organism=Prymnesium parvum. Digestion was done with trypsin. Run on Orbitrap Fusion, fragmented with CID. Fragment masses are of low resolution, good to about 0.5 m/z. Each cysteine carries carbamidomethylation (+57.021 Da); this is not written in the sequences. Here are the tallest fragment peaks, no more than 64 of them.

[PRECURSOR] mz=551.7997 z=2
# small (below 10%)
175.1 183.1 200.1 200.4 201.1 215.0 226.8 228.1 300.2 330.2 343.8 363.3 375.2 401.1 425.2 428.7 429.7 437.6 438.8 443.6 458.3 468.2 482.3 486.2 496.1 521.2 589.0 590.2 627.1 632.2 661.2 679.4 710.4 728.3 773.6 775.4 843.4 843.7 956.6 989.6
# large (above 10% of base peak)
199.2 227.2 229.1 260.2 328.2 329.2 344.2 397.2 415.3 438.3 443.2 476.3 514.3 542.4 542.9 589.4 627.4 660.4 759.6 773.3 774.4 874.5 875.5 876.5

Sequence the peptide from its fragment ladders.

The precursor appears at m/z 551.7997 with charge 2+; its neutral mass is 1101.585 Da.

Starting from water plus a proton (19.018), the y series reads from the C-terminus:
y2 260.2: +241.2 = maybe K/Q + L/I; order not shown
y3 375.2: +115.0 = D
y4 476.3: +101.1 = T
y5 589.4: +113.1 = L/I
y6 660.4: +71.0 = A
y7 759.6: +99.2 = V
y8 874.5: +114.9 = D
y9 989.6: +115.1 = D
From: last y ion; to: whole peptide (MH+); difference: 113.0 = L/I

b ladder (N-terminus first), start = proton (1.007):
b2 229.1: +228.1 = maybe D + L/I, or E + V, or M + P, or N + N; order not shown
b3 344.2: +115.1 = D
b4 443.2: +99.0 = V
b5 514.3: +71.1 = A
b6 627.4: +113.1 = L/I
b7 728.3: +100.9 = T
b8 843.4: +115.1 = D
b9 956.6: +113.2 = L/I
Spacing between the final b ion and MH+ minus water: 128.0 = K/Q

The peptide assignment is LDDVAITDLK, for which the calculated mass is 1101.592 Da. The masses do not tell L from I or K from Q, so that choice is not read from the ladders.

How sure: firm, 99%
Marked peaks:
542.4 → precursor-H2O(2+)
660.4 → y6
874.5 → y8
476.3 → y4
589.4 → y5
443.2 → b4
415.3 → a4
514.3 → b5
627.4 → b6
344.2 → b3
229.1 → b2
260.2 → y2
759.6 → y7
375.2 → y3
989.6 → y9
843.4 → b8
728.3 → b7
425.2 → b4-H2O
458.3 → y4-H2O
201.1 → a2
710.4 → b7-H2O
956.6 → b9
590.2 → y5 isotope